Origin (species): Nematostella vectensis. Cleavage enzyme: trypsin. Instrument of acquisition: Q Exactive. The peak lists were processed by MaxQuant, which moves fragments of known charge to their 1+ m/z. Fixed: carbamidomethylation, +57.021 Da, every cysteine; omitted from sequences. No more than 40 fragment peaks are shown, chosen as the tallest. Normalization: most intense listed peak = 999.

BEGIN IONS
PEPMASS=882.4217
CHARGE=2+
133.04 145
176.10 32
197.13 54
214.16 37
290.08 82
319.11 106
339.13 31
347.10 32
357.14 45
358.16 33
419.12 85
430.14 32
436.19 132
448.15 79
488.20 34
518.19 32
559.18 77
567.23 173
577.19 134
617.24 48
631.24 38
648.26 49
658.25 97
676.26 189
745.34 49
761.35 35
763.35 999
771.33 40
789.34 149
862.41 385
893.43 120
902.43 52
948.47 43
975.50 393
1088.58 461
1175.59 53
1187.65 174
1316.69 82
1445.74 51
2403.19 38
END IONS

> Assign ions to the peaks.
436.19,y3 +CEK
567.23,y4 +M
763.35,y6 +PV
862.41,y7 +V
975.50,y8 +I
1088.58,y9 +I
1187.65,y10 +V
1316.69,y11 +E
1445.74,y12 +E
319.11,b3 +TGC
448.15,b4 +E
577.19,b5 +E
676.26,b6 +V
789.34,b7 +I
902.43,b8 +I
745.34,y6-H2O
430.14,b4-H2O
559.18,b5-H2O
658.25,b6-H2O
771.33,b7-H2O
648.26,a6
761.35,a7
197.13,int VP
290.08,int CE
347.10,int GCE
358.16,int EEV
419.12,int CEE
488.20,int PVMC
518.19,int CEEV
617.24,int PVMCE
133.04,immonium C(cam)

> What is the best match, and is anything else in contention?
* TGCEEVIIVPVMCEK	0.99